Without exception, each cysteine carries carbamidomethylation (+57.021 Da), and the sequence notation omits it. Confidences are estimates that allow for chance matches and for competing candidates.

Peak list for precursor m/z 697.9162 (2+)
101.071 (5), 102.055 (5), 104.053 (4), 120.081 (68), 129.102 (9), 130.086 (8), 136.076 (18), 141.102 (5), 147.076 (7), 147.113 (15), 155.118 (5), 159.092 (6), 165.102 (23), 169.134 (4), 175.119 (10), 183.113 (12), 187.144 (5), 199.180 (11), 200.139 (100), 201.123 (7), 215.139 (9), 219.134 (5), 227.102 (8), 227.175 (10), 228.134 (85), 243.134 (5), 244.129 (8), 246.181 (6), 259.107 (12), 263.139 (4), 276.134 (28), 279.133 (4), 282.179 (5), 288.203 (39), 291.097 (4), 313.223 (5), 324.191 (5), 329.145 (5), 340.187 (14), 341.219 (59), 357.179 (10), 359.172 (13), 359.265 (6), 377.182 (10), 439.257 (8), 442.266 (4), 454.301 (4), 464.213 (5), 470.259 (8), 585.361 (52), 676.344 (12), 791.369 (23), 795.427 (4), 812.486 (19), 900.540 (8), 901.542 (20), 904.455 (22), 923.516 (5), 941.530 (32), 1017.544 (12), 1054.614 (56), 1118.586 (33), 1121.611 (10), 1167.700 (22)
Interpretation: NLILENLPELVK, 99%
Formula: C64H111N15O19
Calculated monoisotopic mass: 1393.8181 Da
Intensity explained: 55%
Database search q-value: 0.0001
Peak assignments:
* 102.055 = imm E
* 129.102 = y1-H2O
* 130.086 = y1-NH3
* 147.113 = y1
* 199.180 = int(LI-CO)
* 200.139 = a2
* 215.139 = int(LE-CO)
* 227.102 = int(PE)
* 227.175 = int(LI)
* 228.134 = b2
* 243.134 = int(LE)
* 246.181 = y2
* 313.223 = a3
* 324.191 = b3-NH3
* 340.187 = int(LPE)
* 341.219 = b3
* 357.179 = int(LEN)
* 359.265 = y3
* 439.257 = int(PELV)
* 454.301 = b4
* 470.259 = int(ILEN)
* 585.361 = y5
* 812.486 = y7
* 923.516 = y8-H2O
* 941.530 = y8
* 1054.614 = y9
* 1167.700 = y10

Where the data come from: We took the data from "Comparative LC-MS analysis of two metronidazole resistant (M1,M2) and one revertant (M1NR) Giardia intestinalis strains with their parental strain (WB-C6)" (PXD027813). Material from Giardia lamblia ATCC 50803 was analysed. Conditions of this sample: material: trophozoite cells; medium: TYI-S-33; strain: WB-C6; genotype: parental, metronidazole sensitive. Digest: trypsin. The instrument in this experiment was Q Exactive Plus; ions were fragmented by HCD.